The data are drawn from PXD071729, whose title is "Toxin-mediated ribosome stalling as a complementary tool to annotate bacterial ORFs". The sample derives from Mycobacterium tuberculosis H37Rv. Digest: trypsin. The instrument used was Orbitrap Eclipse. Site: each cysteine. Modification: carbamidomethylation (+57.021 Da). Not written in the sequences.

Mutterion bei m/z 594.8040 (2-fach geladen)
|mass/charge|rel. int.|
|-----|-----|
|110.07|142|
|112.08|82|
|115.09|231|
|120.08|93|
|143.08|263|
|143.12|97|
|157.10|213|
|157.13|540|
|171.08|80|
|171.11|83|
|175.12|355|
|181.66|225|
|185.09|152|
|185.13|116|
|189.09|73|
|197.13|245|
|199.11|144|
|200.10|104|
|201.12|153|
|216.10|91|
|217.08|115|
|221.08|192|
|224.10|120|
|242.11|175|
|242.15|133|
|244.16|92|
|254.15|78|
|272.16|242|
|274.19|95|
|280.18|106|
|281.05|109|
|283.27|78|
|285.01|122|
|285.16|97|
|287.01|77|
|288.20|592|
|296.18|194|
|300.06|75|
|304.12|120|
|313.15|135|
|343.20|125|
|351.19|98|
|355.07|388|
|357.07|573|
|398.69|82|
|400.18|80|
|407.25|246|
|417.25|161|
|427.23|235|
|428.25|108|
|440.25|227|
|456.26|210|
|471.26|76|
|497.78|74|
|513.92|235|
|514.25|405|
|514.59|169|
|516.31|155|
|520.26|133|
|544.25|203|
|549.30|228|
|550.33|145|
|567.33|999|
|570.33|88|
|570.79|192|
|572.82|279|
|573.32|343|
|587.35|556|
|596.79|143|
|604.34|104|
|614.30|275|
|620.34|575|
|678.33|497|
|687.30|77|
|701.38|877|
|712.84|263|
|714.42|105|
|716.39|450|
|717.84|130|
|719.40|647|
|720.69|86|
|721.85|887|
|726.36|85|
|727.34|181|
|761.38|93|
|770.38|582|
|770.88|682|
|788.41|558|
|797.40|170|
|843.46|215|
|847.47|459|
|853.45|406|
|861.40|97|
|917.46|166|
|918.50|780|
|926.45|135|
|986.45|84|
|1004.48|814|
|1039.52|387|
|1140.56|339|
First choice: AISESPAAGMVR
How sure: 99%
Runners-up: none
Molecular formula: C49H85N15O17S | Precursor mass error: -2.9 ppm | Backbone bonds with an ion: 6 of 11 | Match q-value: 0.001 | Protein: Carboxylic ester hydrolase (lipT, O53488) | Location: 226-237 | Taxon: Mycobacterium tuberculosis | Order taken from the database: A1-I2, P6-M10
Peak labels: [(175.12, "y1+ +R"), (274.19, "y2+ +V"), (701.38, "y7+"), (351.19, "y7++"), (788.41, "y8+ +S"), (917.46, "y9+ +E"), (1004.48, "y10+ +S"), (185.13, "b2+ +AI"), (272.16, "b3+ +S"), (254.15, "b3-H2O+"), (157.13, "a2+"), (244.16, "a3+")]
Probable second peptide in the scan: AAVPSGASTGEHEAVELR, 3+, precursor 594.30. Ions: b2+ 143.08, b3+ 242.15, y2+ 288.20, y3+ 417.25, y4+ 516.31, y5+ 587.35, y6+ 716.39, y7+ 853.45, y9+ 1039.52, y10+ 1140.56